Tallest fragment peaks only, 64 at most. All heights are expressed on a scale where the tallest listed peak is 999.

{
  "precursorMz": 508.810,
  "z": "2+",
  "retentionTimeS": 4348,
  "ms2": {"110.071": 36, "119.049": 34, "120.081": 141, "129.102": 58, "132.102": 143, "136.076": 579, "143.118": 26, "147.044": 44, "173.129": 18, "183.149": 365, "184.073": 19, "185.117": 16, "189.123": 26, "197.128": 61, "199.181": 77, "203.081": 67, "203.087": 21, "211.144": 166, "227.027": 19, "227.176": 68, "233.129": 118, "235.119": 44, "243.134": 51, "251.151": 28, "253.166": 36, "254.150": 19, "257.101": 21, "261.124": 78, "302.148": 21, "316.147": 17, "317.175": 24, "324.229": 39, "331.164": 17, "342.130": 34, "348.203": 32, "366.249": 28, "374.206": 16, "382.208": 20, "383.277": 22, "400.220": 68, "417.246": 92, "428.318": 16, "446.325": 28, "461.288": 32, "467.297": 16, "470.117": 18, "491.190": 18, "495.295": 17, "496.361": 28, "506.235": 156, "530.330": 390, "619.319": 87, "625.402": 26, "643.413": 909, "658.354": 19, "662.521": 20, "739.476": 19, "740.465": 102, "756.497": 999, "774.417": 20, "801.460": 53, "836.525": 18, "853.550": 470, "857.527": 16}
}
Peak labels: y1+ 132.102 | y3+ 417.246 | y4+ 530.330 | y5+ 643.413 | y6+ 756.497 | y7+ 853.550 | b2+ 261.124 | b3+ 374.206 | y2-H2O+ 243.134 | y3-NH3+ 400.220 | y5-H2O+ 625.402 | y6-NH3+ 739.476 | y7-NH3+ 836.525 | a2+ 233.129 | internal PL-CO 183.149 | internal LL-CO 199.181 | internal PL 211.144 | internal LL 227.176 | internal PLL 324.229 | internal LLR 383.277 | internal LLLR 496.361 | immonium Y 136.076
Best candidate: YPLLLREL
Probability correct: 0.50
Also possible: YPLLLREI - 0.50
Neutral mass: 1015.605 Da

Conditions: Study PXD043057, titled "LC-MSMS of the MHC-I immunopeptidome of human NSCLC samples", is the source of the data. organism=Homo sapiens. Protease treatment was omitted before the peptides were measured. The instrument used was orbitrap.